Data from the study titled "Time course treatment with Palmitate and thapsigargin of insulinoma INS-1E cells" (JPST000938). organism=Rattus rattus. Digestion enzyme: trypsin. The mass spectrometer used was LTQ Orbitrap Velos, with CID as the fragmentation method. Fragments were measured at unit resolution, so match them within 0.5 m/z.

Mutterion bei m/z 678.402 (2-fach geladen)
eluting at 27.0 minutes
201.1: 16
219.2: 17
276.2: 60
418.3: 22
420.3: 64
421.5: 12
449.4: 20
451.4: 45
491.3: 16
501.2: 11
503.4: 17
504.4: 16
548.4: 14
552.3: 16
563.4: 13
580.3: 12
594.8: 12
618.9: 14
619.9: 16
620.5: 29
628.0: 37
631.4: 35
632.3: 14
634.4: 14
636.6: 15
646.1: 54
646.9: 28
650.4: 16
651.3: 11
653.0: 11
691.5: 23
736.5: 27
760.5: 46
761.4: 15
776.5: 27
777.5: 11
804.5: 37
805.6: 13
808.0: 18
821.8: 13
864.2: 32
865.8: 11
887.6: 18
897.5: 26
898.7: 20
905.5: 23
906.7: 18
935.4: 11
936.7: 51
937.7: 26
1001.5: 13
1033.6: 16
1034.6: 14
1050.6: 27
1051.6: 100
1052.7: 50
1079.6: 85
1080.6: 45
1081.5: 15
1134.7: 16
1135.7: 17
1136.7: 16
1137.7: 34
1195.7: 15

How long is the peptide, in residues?
The peptide is 7 residues long.

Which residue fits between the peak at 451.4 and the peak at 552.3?
Taking the difference yields 100.9, in agreement with threonine (T), residue mass 101.0.

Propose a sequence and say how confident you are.
[iTRAQ8plex]-DAEALTK[iTRAQ8plex]
ID confidence: almost certain, 99%
Other possibilities: -

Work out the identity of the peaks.
| m/z | ion |
|---|---|
| 420.3 | b1 |
| 936.7 | y6 |
| 451.4 | y1 |
| 804.5 | b5 |
| 620.5 | b3 |
| 736.5 | y4 |
| 937.7 | y6 iso1 |
| 905.5 | b6 |
| 691.5 | b4 |
| 887.6 | b6-H2O |
| 491.3 | b2 |
| 552.3 | y2 |
| 805.6 | b5 iso1 |

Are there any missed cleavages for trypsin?
Zero missed sites.

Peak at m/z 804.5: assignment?
m/z 804.5: b5, the first 5 residues (DAEAL), charge 1+.

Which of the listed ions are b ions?
b1, b2, b3, b4, b5 and b6.